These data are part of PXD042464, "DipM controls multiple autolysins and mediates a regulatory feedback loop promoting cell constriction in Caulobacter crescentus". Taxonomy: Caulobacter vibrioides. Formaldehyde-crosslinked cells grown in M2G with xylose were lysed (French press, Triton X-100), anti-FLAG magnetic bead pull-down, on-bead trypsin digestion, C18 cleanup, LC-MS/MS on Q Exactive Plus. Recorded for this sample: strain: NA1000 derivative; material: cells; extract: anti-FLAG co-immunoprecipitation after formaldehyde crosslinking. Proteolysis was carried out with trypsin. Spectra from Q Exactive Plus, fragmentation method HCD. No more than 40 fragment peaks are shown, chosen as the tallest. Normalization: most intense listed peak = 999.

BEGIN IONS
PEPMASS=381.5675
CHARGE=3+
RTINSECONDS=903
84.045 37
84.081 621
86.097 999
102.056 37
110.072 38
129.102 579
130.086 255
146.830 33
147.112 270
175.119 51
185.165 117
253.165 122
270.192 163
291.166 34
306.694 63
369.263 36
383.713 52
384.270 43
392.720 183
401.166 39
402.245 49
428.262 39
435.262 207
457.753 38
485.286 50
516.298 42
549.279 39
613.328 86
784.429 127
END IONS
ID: LRVKDGDLVK
P(correct): 99%
Mods: none; Formula: C50H91N15O15; Monoisotopic mass: 1141.6819 Da; Precursor mass error: -1.1 ppm; Intensity explained: 80%; Bonds covered: 5 of 9; Precursor neutral mass: 1141.681 Da; Order not shown by the fragments: L1-R2, K4-D5, G6-D7, L8-V9
Explained peaks: 147.112 (y1); 270.192 (b2); 369.263 (b3); 306.694 (b5++); 784.429 (b7); 392.720 (b7++); 129.102 (y1-H2O); 130.086 (y1-NH3); 253.165 (b2-NH3); 383.713 (b7-H2O++); 384.270 (int. RVK); 401.166 (int. DGDL); 84.081 (immonium K-NH3); 86.097 (immonium L/I)